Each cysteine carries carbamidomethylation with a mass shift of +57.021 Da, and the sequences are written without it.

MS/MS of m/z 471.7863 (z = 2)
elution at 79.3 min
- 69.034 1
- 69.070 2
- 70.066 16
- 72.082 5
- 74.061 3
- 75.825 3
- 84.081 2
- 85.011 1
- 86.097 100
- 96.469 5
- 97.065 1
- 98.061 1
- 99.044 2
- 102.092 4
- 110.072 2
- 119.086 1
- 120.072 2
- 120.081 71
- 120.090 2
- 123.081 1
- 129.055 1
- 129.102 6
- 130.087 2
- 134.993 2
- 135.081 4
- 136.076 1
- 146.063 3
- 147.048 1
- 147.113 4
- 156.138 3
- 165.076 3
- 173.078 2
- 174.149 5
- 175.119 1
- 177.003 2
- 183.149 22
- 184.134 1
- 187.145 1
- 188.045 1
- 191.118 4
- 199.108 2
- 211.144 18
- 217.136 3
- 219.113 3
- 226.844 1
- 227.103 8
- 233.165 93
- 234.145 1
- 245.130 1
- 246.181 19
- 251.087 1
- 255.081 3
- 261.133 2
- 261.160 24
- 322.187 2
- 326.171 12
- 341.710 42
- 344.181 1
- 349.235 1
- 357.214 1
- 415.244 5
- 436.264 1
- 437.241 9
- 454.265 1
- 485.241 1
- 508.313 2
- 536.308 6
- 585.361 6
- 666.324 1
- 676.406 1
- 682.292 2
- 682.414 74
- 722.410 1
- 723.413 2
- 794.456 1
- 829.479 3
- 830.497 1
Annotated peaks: 86.097 [L/I immonium], 233.165 [a2], 682.414 [y6], 120.081 [F immonium], 341.710 [y6²⁺], 261.160 [b2], 183.149 [int. PL-CO], 246.181 [y2], 211.144 [int. PL], 70.066 [P immonium], 326.171 [int. PEV], 437.241 [int. PLPE], 227.103 [int. PE], 129.102 [y1-H2O], 536.308 [int. PLPEV], 585.361 [y5], 415.244 [y7²⁺], 72.082 [V immonium], 147.113 [y1], 829.479 [y7], 84.081 [K-NH3 immonium], 130.087 [y1-NH3], 199.108 [int. PE-CO], 454.265 [y4-H2O], 245.130 [int. FP], 357.214 [y3-H2O]
Candidates:
1) IFPLPEVK - 0.95
Mods: none; Bond coverage: 5 of 7; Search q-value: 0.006; Measured neutral mass: 941.558 Da; Stretches of unproven order: L4-E6

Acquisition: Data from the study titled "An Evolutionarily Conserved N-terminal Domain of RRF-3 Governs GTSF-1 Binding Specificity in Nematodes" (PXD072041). Species in the dataset: Caenorhabditis briggsae and Pristionchus pacificus. Gravid adult lysate immunoprecipitation; short SDS-PAGE run, in-gel trypsin digestion, StageTip desalting; nano-LC C18 94 min gradient on Q Exactive Plus, top 10 data-dependent acquisition, label-free quantification with MaxQuant. Sample details: material: whole animals (gravid adults); genotype: wild type; treatment: IgG control (rabbit IgG); time: adult; extract: immunoprecipitation. enzyme=trypsin. MS/MS on Q Exactive Plus, fragmentation by HCD.